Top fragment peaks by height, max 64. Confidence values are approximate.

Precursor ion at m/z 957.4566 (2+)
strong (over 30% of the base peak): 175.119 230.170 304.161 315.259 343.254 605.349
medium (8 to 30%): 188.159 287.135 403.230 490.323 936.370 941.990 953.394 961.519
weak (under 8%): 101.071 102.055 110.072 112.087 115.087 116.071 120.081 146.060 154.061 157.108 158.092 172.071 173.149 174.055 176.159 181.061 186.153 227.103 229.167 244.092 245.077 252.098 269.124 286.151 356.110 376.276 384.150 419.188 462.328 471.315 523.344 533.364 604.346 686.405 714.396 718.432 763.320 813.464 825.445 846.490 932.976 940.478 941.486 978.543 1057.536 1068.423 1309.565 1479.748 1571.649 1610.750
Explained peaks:
  175.119 y1 +R
  304.161 y2 +E
  419.188 y3 +D
  763.320 y6 +SQE
  953.394 y7 +W(+3.99)
  1068.423 y8 +D
  1309.565 y10 +LQ
  1571.649 y12 +FD
  343.254 b1 +(+229.16)-I
  490.323 b2 +F
  605.349 b3 +D
  718.432 b4 +L
  846.490 b5 +Q
  961.519 b6 +D
  1610.750 b11
  157.108 y1-H2O
  158.092 y1-NH3
  286.151 y2-H2O
  287.135 y2-NH3
  936.370 y7-NH3
  315.259 a1
  462.328 a2
  244.092 int QD
  245.077 int ED
  101.071 Q immonium
  102.055 E immonium
  112.087 R-NH3 immonium
  120.081 F immonium
  230.170 cleaved tag
Assignment: (+229.16)-IFDLQDW(+3.99)SQEDER
Match probability: 90%
Molecular formula: C80[13C]4H125N20[15N]O30
Explained intensity: 76%
Bonds covered: 10 of 12
Protein match: Succinate--CoA ligase [ADP-forming] subunit beta, mitochondrial (Sucla2, Q9Z2I9)
Location: 288-300

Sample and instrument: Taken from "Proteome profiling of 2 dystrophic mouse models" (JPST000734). Origin (species): Mus musculus. Experimental condition: strain: C57BL/6 background; material: tibialis anterior muscle; health: mixed: healthy and Duchenne muscular dystrophy models; time: 16 weeks of age; multiplexed genotypes: wild type, mdx, mdx52 (3 mice each); fraction: IEF fraction 06. Enzyme: trypsin. The instrument was Q Exactive, and the fragmentation method was HCD.